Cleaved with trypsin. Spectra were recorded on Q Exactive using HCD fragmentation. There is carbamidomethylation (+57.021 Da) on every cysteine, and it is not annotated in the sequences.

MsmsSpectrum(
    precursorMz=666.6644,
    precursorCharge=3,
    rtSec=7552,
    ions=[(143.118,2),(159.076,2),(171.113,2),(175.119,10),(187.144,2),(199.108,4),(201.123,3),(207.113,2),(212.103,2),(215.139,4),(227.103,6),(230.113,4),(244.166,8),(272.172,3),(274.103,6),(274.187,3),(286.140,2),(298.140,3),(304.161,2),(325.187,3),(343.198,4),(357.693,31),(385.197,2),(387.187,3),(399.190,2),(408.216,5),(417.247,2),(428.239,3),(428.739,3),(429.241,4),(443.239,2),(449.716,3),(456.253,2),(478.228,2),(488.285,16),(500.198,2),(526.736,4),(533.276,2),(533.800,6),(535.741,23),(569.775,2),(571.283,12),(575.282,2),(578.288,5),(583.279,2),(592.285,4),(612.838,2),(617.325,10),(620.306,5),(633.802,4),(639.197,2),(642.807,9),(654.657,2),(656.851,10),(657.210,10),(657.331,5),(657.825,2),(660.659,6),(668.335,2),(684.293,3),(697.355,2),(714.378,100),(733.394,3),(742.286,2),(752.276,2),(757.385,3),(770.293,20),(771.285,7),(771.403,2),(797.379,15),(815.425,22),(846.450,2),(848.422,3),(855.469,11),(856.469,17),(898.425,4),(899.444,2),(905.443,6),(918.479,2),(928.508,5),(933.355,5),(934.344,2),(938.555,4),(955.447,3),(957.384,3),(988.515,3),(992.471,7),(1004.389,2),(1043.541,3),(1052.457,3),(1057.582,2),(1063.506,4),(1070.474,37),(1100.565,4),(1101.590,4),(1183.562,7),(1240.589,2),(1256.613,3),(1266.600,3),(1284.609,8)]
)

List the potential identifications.
- LGERDPETGDLTPEAIER | very strong

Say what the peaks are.
714.378 y6+; 1070.474 b10+; 357.693 y6++; 535.741 b10++; 815.425 y7+; 488.285 y4+; 797.379 b7+; 571.283 b5+; 617.325 y5+; 175.119 y1+; 642.807 b12++; 1284.609 b12+; 1183.562 b11+; 660.659 p-H2O+++; 274.103 int. TGD; 227.103 int. PE; 905.443 y16-H2O++; 928.508 y8+; 408.216 y7++; 898.425 b8+; 199.108 int. TP; 526.736 b10-H2O++; 633.802 b12-H2O++; 1100.565 y10+; 592.285 b11++; 215.139 int. LT; 955.447 b9+; 1266.600 b12-H2O+; 1052.457 b10-H2O+; 298.140 int. PEA; 449.716 b8++; 1043.541 y9+; 387.187 int. TGDL; 1256.613 a12+; 417.247 y3+; 171.113 b2+; 159.076 int. TG; 399.190 b7++; 697.355 y6-NH3+; 500.198 int. PETGD; 456.253 b4+; 304.161 y2+; 583.279 b11-H2O++; 668.335 b6+; 187.144 int. LT-CO; 478.228 b9++; 286.140 int. GDL; 143.118 a2+

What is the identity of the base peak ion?
m/z 714.378 is identified as y6+, representing the last 6 residues (PEAIER), charge 1+.

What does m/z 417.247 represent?
The peak at m/z 417.247 belongs to y3+, i.e. the last 3 residues (IER), charge 1+.

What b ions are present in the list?
b2, b4, b5, b6, b7, b8, b9, b10, b11 and b12.

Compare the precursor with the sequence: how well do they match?
Computed m/z 666.6640, giving +0.6 ppm error.